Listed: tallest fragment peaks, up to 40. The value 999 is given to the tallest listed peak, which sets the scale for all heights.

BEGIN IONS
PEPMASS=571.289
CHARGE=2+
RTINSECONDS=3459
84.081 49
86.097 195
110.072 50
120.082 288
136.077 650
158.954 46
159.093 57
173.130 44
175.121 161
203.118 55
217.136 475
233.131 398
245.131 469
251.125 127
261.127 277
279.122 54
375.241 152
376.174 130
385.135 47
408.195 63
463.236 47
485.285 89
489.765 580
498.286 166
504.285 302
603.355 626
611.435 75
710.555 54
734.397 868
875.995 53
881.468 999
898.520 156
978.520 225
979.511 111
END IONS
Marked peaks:
y1 +R 175.121
y3 +LS 375.241
y4 +E 504.285
y5 +V 603.355
y6 +M 734.397
y7 +F 881.468
y8 +P 978.520
y8^2 489.765
b2 +YP 261.127
b3 +F 408.195
y2-NH3 245.131
a2 233.131
int FM-CO 251.125
int FM 279.122
int PFM 376.174
imm L/I 86.097
imm F 120.082
imm Y 136.077
Shortlist:
- YPFMVELSR, 99%
Mods: none; Share of listed intensity explained: 81%; Bond coverage: 7 of 8; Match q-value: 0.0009; Neutral mass: 1140.563 Da; Stretches of unproven order: L7-S8

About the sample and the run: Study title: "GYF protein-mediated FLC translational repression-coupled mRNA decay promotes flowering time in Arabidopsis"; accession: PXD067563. organism=Arabidopsis thaliana. Sample details: material: seedlings; time: 1 week old; genotype: gyf-1 complemented with pGYF1-GYF1-GFP; treatment: GFP-Trap pull-down; extract: GFP-Trap immunoprecipitate, on-bead digest. Peptides were produced with trypsin as the protease. Tandem mass spectra were obtained on Orbitrap Eclipse by means of HCD fragmentation.